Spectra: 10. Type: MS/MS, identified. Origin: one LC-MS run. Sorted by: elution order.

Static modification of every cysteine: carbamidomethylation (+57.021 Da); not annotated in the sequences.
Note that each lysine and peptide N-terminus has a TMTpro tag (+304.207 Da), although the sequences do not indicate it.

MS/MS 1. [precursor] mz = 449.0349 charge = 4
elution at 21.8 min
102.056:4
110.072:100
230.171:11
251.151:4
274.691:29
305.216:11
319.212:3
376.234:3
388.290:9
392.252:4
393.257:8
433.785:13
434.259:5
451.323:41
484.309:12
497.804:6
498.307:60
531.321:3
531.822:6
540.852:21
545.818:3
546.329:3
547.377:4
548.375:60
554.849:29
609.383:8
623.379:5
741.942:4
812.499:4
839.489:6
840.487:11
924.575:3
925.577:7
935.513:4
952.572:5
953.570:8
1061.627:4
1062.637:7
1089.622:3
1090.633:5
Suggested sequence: EKELHPK
Posterior probability: 99%
Cleavages seen: 6 of 6
Identified fragments:
- 102.06: imm(E)
- 110.07: imm(H)
- 251.15: internal-LH
- 274.69: y2(2+)
- 305.22: cleaved tag
- 433.79: b2(2+)
- 434.26: b1
- 451.32: y1
- 498.31: b3(2+)
- 548.38: y2
- 554.85: b4(2+)
- 623.38: b5(2+)
- 812.50: internal-KELH

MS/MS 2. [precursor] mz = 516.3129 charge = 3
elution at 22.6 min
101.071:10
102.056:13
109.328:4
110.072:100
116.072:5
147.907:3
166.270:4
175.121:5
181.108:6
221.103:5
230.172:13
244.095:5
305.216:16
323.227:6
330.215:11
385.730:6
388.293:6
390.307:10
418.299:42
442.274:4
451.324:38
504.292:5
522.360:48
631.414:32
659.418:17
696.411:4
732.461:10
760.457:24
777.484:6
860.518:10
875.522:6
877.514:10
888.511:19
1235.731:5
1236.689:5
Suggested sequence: LVNEQHAK
Posterior probability: 99%
Cleavages seen: 6 of 7
Identified fragments:
- 101.07: imm(Q)
- 102.06: imm(E)
- 110.07: imm(H)
- 244.10: internal-NE
- 305.22: cleaved tag
- 330.22: y3(2+)
- 385.73: y4-17(2+)
- 390.31: a1
- 418.30: b1
- 451.32: y1
- 504.29: b6-18(2+)
- 522.36: y2
- 631.41: b3
- 659.42: y3
- 732.46: a4
- 760.46: b4
- 860.52: a5
- 888.51: b5

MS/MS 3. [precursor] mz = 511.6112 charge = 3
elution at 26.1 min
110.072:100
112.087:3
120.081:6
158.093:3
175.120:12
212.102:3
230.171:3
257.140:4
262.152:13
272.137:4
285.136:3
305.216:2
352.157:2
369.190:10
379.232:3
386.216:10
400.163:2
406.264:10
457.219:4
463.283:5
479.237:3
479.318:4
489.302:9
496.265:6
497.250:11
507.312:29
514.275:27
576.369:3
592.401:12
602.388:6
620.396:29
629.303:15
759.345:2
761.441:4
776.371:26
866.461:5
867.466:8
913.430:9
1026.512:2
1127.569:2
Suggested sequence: TTLHFDQPNR
Posterior probability: 99%
Cleavages seen: 8 of 9
Identified fragments:
- 110.07: imm(H)
- 112.09: imm(R-17)
- 120.08: imm(F)
- 158.09: y1-17
- 175.12: y1
- 212.10: internal-PN
- 257.14: internal-HF-28
- 272.14: y2-17
- 285.14: internal-HF
- 305.22: cleaved tag
- 369.19: y3-17
- 379.23: b4(2+)
- 386.22: y3
- 400.16: internal-HFD
- 406.26: b1
- 457.22: y7(2+)
- 479.32: a2
- 489.30: b2-18
- 496.27: y4-18
- 497.25: y4-17
- 507.31: b2
- 514.28: y4
- 592.40: a3
- 602.39: b3-18
- 620.40: b3
- 629.30: y5
- 759.35: y6-17
- 776.37: y6
- 913.43: y7
- 1026.51: y8
- 1127.57: y9

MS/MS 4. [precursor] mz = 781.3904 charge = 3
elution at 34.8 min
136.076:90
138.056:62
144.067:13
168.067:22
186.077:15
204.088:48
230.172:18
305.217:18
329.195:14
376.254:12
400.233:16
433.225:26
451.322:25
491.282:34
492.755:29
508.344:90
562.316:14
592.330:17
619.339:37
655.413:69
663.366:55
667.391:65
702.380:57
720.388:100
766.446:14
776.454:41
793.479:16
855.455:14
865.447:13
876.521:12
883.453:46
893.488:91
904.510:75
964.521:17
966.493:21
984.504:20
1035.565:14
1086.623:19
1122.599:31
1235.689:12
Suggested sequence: ADAGTYTCTAENQFGK
Posterior probability: 90%
Cleavages seen: 10 of 15
Identified fragments:
- 136.08: imm(Y)
- 305.22: cleaved tag
- 376.25: b1
- 451.32: y1
- 491.28: b2
- 508.34: y2
- 562.32: b3
- 619.34: b4
- 655.41: y3
- 702.38: b5-18
- 720.39: b5
- 766.45: y4-17
- 855.46: a6
- 865.45: b6-18
- 883.45: b6
- 966.49: b7-18
- 984.50: b7

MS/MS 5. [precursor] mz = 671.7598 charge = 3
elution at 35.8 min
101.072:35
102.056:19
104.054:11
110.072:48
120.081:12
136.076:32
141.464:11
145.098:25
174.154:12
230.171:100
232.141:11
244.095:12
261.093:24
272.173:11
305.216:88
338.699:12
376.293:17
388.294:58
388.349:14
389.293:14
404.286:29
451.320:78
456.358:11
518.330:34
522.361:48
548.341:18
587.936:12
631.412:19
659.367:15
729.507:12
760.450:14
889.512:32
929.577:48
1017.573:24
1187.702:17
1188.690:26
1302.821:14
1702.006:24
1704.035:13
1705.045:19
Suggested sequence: VNLEEQLKK
Posterior probability: 99%
Cleavages seen: 7 of 8
Identified fragments:
- 101.07: imm(Q)
- 102.06: imm(E)
- 305.22: cleaved tag
- 376.29: a1
- 404.29: b1
- 451.32: y1
- 518.33: b2
- 631.41: b3
- 760.45: b4
- 889.51: b5
- 1017.57: b6

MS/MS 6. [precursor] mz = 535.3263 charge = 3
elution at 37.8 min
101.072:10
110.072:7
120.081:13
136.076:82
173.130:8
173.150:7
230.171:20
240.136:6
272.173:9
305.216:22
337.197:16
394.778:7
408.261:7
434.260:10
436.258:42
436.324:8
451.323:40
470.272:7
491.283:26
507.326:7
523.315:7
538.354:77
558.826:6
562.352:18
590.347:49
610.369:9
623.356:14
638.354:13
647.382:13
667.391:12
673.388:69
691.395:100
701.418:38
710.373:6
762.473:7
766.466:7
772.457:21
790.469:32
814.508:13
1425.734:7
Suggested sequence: EGVTVLYSK
Posterior probability: 99%
Cleavages seen: 8 of 8
Identified fragments:
- 136.08: imm(Y)
- 305.22: cleaved tag
- 434.26: b1
- 451.32: y1
- 491.28: b2
- 538.35: y2
- 562.35: a3
- 590.35: b3
- 673.39: b4-18
- 691.40: b4
- 701.42: y3
- 762.47: a5
- 772.46: b5-18
- 790.47: b5
- 814.51: y4

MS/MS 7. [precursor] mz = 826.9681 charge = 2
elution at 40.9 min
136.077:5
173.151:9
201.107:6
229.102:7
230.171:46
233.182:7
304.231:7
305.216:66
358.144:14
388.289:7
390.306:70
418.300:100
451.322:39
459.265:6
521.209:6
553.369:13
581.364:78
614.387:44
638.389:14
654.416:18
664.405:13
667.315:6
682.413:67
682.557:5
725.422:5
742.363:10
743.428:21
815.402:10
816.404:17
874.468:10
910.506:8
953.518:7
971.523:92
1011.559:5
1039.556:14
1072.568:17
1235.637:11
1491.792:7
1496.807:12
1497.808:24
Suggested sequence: IYTPMEYK
Posterior probability: 99%
Cleavages seen: 7 of 7
Identified fragments:
- 136.08: imm(Y)
- 201.11: internal-PM-28
- 229.10: internal-PM
- 305.22: cleaved tag
- 358.14: internal-PME
- 390.31: a1
- 418.30: b1
- 451.32: y1
- 521.21: internal-PMEY
- 553.37: a2
- 581.36: b2
- 614.39: y2
- 654.42: a3
- 664.41: b3-18
- 682.41: b3
- 725.42: y3-18
- 743.43: y3
- 874.47: y4
- 910.51: b5
- 953.52: y5-18
- 971.52: y5
- 1011.56: a6
- 1039.56: b6
- 1072.57: y6
- 1235.64: y7

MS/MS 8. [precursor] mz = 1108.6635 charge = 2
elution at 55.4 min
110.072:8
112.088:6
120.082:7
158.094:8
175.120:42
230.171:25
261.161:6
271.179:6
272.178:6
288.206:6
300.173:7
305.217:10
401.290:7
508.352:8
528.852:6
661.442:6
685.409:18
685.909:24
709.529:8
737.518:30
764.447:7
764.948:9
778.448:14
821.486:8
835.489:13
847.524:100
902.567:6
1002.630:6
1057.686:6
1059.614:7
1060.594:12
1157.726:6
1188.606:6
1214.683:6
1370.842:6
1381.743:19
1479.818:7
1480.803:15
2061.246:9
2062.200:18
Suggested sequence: KVGYTPDWIFLLR
Posterior probability: 99%
Cleavages seen: 7 of 12
Identified fragments:
- 112.09: imm(R-17)
- 120.08: imm(F)
- 158.09: y1-17
- 175.12: y1
- 261.16: internal-IF
- 271.18: y2-17
- 272.18: internal-WI-28
- 288.21: y2
- 300.17: internal-WI
- 305.22: cleaved tag
- 401.29: y3
- 661.44: y5
- 685.41: b7(2+)
- 685.91: b7(2+) iso1
- 709.53: a1
- 737.52: b1
- 778.45: b8(2+)
- 847.52: y6
- 1059.61: y8
- 1157.73: b5
- 1479.82: y12

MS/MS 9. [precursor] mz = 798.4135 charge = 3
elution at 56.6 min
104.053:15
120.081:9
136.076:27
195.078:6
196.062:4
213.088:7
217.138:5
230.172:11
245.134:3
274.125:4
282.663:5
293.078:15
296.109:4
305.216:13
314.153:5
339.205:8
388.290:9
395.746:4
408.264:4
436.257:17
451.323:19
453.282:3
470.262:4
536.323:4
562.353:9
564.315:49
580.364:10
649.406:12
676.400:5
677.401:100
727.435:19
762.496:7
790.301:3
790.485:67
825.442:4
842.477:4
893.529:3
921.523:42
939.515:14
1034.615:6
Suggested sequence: VCGFWGTMCLSIPEK
Posterior probability: 90%
Cleavages seen: 5 of 14
Identified fragments:
- 104.05: imm(M)
- 120.08: imm(F)
- 339.21: y3(2+)
- 395.75: y4(2+)
- 451.32: y1
- 536.32: a2
- 562.35: y2-18
- 564.32: b2
- 580.36: y2
- 677.40: y3
- 790.49: y4

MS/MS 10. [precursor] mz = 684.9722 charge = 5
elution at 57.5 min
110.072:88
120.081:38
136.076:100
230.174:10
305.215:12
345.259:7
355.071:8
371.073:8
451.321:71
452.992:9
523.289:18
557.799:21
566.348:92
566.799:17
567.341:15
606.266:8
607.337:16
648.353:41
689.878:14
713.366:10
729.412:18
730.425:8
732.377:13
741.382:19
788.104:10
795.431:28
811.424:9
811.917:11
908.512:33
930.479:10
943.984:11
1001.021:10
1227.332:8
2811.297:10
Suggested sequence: DLDFLHSVFQDQHLHTLLDLYDK
Posterior probability: 99%
Cleavages seen: 11 of 22
Identified fragments:
- 110.07: imm(H)
- 120.08: imm(F)
- 136.08: imm(Y)
- 305.22: cleaved tag
- 451.32: y1
- 523.29: b6(2+)
- 557.80: b7-18(2+)
- 566.35: y2
- 566.80: b7(2+)
- 607.34: b8-18(2+)
- 648.35: b3
- 689.88: b9(2+)
- 729.41: y3
- 795.43: b4
- 811.42: b11(2+)
- 908.51: b5
- 943.98: b13(2+)

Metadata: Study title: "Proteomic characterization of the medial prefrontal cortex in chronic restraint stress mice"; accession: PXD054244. Taxon: Mus musculus. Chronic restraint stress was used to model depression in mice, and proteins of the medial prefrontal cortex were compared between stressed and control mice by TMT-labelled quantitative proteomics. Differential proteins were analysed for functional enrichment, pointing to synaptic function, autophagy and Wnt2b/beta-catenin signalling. Conditions of this sample: material: medial prefrontal cortex. Digestion enzyme: trypsin. Data acquired on Orbitrap Fusion Lumos.